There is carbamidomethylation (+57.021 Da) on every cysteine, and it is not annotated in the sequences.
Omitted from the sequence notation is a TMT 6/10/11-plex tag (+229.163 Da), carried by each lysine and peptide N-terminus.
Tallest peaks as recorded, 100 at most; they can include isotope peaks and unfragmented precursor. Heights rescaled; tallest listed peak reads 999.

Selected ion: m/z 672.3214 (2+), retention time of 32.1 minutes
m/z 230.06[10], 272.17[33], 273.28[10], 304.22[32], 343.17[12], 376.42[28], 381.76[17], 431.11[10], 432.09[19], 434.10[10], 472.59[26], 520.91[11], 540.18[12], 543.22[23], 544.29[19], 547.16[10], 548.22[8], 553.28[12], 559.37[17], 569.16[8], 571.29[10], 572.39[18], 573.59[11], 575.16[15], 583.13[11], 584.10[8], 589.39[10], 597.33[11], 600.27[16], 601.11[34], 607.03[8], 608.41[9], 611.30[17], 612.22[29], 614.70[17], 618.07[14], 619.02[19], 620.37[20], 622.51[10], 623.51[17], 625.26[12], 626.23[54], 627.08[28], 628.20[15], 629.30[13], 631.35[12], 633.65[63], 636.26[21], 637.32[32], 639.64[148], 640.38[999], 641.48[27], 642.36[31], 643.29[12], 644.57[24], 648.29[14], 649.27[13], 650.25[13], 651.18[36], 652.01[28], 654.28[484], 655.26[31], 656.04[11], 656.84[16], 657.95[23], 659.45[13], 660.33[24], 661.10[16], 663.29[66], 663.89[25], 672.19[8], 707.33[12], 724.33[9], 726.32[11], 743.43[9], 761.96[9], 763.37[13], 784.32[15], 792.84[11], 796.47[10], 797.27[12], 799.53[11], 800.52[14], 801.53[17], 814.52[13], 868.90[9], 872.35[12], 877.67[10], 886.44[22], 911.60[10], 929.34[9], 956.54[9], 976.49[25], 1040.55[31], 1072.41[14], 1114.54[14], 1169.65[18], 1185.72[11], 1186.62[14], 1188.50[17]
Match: LEEM[+15.9949]YEER - highly likely, 90%
Modified residues: oxidation on M4; Mass error: +0.4 ppm; Explained intensity: 5%; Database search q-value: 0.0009
Explained peaks: y2+ (304.22) | b2+ (472.59) | precursor-H2O++ (663.29) | b6+ (1040.55)

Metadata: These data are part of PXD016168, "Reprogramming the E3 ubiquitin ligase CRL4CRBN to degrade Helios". The sample comes from Homo sapiens. Recorded for this sample: run type: fraction series; strain: Jurkat; material: cells; health: T-cell acute lymphoblastic leukemia cell line; time: 4 hours; tmt channels: vehicle (DMSO) x3, ALV1 1 µM, ALV2 1 µM; fraction: 14. The peptides come from proteins digested with trypsin. MS/MS on Orbitrap Fusion Lumos, fragmentation by CID. Expect fragment mass errors of up to 0.5 m/z.